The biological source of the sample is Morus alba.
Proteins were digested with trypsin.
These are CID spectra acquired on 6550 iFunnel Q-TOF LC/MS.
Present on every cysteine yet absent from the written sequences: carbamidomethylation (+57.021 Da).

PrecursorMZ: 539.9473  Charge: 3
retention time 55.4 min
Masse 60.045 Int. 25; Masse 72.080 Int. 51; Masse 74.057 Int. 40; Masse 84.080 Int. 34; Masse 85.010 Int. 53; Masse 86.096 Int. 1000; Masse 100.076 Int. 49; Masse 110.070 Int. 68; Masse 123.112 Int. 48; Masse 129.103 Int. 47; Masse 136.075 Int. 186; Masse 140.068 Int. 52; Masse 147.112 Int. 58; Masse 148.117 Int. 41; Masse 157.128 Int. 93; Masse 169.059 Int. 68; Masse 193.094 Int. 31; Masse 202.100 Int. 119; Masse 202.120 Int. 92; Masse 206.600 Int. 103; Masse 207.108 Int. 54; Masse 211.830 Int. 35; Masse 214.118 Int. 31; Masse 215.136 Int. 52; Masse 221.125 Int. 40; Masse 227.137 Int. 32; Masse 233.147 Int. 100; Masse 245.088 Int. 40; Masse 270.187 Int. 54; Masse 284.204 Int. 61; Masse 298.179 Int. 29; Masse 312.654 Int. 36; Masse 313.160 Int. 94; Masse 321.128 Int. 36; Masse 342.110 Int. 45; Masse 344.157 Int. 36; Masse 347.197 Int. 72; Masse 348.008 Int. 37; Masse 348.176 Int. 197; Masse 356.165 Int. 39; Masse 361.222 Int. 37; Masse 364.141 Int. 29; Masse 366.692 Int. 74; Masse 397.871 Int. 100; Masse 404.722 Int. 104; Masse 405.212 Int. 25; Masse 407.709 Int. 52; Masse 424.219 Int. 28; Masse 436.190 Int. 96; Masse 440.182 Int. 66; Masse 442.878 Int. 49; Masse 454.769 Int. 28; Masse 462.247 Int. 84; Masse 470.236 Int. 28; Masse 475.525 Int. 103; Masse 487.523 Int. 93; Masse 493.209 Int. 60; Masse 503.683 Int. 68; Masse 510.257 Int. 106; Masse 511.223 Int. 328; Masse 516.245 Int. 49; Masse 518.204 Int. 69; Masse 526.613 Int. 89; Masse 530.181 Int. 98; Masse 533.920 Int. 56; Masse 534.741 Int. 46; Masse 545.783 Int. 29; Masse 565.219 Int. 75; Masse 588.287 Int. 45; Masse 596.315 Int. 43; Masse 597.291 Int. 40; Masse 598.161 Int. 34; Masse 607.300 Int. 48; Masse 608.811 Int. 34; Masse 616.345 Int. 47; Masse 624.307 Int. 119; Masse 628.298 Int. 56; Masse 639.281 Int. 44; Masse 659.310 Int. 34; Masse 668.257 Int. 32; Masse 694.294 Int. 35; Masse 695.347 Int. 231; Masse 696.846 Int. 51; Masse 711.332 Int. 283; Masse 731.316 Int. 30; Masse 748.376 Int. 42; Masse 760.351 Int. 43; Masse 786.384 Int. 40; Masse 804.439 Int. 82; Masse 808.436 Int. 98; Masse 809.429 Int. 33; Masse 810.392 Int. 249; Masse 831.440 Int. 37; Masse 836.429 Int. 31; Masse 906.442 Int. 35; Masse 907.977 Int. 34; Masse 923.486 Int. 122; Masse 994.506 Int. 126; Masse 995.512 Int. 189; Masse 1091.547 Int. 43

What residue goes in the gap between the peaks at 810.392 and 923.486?
Peak-to-peak difference 113.094; matches leucine or isoleucine (L/I), residue mass 113.084.

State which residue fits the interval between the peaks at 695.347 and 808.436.
Between the peaks lies a gap of 113.089, matching leucine or isoleucine (L/I), for which the residue mass is 113.084.

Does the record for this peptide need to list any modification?
No, nothing to report.

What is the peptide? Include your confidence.
HTSNALALVNSYAEK (secure, 99%)

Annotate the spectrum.
m/z 147.112: y1
m/z 347.197: y3
m/z 510.257: y4
m/z 597.291: y5
m/z 711.332: y6
m/z 356.165: y6 2+
m/z 810.392: y7
m/z 923.486: y8
m/z 462.247: y8 2+
m/z 994.506: y9
m/z 440.182: b4
m/z 511.223: b5
m/z 624.307: b6
m/z 312.654: b6 2+
m/z 695.347: b7
m/z 348.176: b7 2+
m/z 808.436: b8
m/z 404.722: b8 2+
m/z 129.103: y1-H2O
m/z 694.294: y6-NH3
m/z 906.442: y8-NH3
m/z 493.209: b5-H2O
m/z 1091.547: b11-NH3
m/z 545.783: b11-H2O 2+
m/z 596.315: a6
m/z 214.118: VN internal
m/z 60.045: imm. S
m/z 72.080: imm. V
m/z 84.080: imm. K-NH3
m/z 86.096: imm. L/I
m/z 110.070: imm. H
m/z 136.075: imm. Y

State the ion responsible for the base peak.
The ion imm. L/I gives the peak at m/z 86.096; it corresponds to the immonium ion of leucine or isoleucine.

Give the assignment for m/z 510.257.
The ion y4 accounts for m/z 510.257: the last 4 residues (YAEK), charge 1+.

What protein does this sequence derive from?
21 kDa protein (L484_011998, W9RGV6, Morus notabilis), residues 199 to 213.